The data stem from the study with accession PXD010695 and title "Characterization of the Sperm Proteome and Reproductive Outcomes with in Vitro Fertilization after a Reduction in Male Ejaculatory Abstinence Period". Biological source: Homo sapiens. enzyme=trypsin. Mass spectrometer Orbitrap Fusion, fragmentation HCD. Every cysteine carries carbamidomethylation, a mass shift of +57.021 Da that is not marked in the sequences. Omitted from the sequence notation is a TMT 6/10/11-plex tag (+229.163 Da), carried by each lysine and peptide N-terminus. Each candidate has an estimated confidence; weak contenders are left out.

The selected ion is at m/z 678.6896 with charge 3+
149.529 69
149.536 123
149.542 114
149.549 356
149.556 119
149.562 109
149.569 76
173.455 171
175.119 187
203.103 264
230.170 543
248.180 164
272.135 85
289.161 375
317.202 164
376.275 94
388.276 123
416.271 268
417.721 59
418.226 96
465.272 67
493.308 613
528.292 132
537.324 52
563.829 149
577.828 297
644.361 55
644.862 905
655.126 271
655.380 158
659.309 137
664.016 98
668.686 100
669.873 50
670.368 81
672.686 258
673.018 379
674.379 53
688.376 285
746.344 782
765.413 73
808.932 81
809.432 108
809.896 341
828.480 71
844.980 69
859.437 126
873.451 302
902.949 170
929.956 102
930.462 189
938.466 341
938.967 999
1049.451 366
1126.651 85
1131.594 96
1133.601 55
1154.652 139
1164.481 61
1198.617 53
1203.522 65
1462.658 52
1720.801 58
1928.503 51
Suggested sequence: SVPKDSTDSPGSENR
Match probability: 0.99
Mods: only the fixed ones | Intensity explained: 52% | Backbone bonds with an ion: 10 of 14 | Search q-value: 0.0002 | Protein match: E3 ubiquitin-protein ligase MYCBP2 (MYCBP2, O75592) | Location: 2903-2917 | Species: Homo sapiens
Interpreted peaks: y1 (175.12), intact tag (230.17), y2-NH3 (272.14), y2 (289.16), b1 (317.20), a2 (388.28), b2 (416.27), b5++ (493.31), b8++ (644.86), y6 (659.31), precursor-H2O+++ (672.69), precursor-NH3+++ (673.02), b9++ (688.38), y7 (746.34), b11++ (765.41), b12++ (808.93), b12++ M+1 (809.43), y13++ (809.90), y14++ (859.44), b13++ (873.45), y10 (1049.45), y11 (1164.48)